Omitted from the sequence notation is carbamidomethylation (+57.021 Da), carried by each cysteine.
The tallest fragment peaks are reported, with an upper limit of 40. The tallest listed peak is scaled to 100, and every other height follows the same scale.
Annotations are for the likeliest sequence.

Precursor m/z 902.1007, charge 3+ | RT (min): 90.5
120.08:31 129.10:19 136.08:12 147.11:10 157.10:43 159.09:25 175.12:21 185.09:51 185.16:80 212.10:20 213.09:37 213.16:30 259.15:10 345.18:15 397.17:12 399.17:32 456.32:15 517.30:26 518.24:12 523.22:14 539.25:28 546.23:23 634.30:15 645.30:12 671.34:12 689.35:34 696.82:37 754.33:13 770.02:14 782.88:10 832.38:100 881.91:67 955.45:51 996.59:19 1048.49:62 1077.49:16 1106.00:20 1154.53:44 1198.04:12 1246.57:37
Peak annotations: 175.12: y1 | 517.30: y3 | 259.15: y3++ | 689.35: y5 | 345.18: y5++ | 1077.49: y8 | 539.25: y8++ | 696.82: y11++ | 754.33: y12++ | 832.38: y14++ | 881.91: y15++ | 955.45: y16++ | 1048.49: y17++ | 1106.00: y18++ | 1154.53: y19++ | 1198.04: y20++ | 1246.57: y21++ | 213.16: b2 | 671.34: y5-H2O | 185.16: a2 | 129.10: int VG-CO | 157.10: int VG | 185.09: int PS | 213.09: int PD | 397.17: int PSPD | 399.17: int PDW | 546.23: int PDWF | 645.30: int PDWFV | 120.08: F immonium | 159.09: W immonium
Leading candidate: IVPSPDWFVGVDSLDLCDGDRWR - high
Formula: C121H178N32O37S
Theoretical neutral mass: 2703.2751 Da
Precursor mass error: +1.9 ppm
Bond coverage: 14 of 22
Protein's organism: Homo sapiens
Order taken from the database: I1-V2, G10-V11, S13-D15, L16-D18, G19-D20, R21-W22

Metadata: The sample comes from Homo sapiens. The sample: strain: VCaP; material: prostate cancer cell line. The peptides come from proteins digested with trypsin. Instrument: Q Exactive Plus (fragmentation by HCD).